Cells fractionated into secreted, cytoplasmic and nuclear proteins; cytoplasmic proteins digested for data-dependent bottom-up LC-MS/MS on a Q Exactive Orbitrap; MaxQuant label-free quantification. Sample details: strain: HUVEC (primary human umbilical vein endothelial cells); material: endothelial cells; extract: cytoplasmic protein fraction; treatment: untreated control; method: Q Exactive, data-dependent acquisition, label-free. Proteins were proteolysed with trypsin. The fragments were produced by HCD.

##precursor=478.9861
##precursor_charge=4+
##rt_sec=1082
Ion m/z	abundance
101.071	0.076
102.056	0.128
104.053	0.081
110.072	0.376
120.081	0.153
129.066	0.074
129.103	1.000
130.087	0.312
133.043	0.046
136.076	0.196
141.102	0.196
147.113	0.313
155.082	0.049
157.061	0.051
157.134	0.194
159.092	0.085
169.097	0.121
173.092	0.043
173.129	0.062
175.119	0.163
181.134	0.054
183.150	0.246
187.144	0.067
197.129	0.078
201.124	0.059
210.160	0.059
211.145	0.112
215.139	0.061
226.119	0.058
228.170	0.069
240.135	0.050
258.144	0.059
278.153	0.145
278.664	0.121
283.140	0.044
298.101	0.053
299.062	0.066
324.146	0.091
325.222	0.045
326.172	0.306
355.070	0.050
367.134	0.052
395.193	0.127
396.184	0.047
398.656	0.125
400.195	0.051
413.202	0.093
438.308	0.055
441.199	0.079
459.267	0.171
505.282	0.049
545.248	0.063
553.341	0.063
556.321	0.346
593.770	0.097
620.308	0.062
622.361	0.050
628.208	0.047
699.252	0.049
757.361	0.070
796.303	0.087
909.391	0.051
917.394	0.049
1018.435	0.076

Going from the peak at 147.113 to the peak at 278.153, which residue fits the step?
The spacing of 131.040 matches methionine (M), whose residue mass is 131.040.

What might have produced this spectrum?
KVPLDSSPATC[Carbamidomethyl]HN[Deamidated]NIMK
Assignment confidence: 90%
Other contenders: KVPLDSSPATC[Carbamidomethyl]HNN[Deamidated]IMK [10%]
Same sequence; the site is what is uncertain.

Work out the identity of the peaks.
147.113 [y1 +K]; 278.153 [y2 +M]; 505.282 [y4 +NI]; 620.308 [y5 +N[Deamidated]]; 757.361 [y6 +H]; 917.394 [y7 +C[Carbamidomethyl]]; 1018.435 [y8 +T]; 545.248 [y9^2 +A]; 593.770 [y10^2 +P]; 396.184 [y10^3]; 228.170 [b2 +KV]; 325.222 [b3 +P]; 438.308 [b4 +L]; 553.341 [b5 +D]; 129.103 [y1-H2O]; 130.087 [y1-NH3]; 210.160 [b2-H2O]; 211.145 [b2-NH3]; 622.361 [b6-H2O]; 326.172 [int. PLD]; 367.134 [int. HN[Deamidated]N]; 413.202 [int. PLDS]; 104.053 [immonium M]; 110.072 [immonium H]; 133.043 [immonium C(cam)]

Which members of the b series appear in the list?
b2, b3, b4 and b5.

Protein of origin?
von Willebrand factor (VWF, P04275), residues 1036 to 1052.

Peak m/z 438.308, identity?
The identity of the m/z 438.308 peak is b4: the first 4 residues (KVPL), charge 1+.

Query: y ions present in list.
y1, y2, y4, y5, y6, y7, y8, y9 and y10.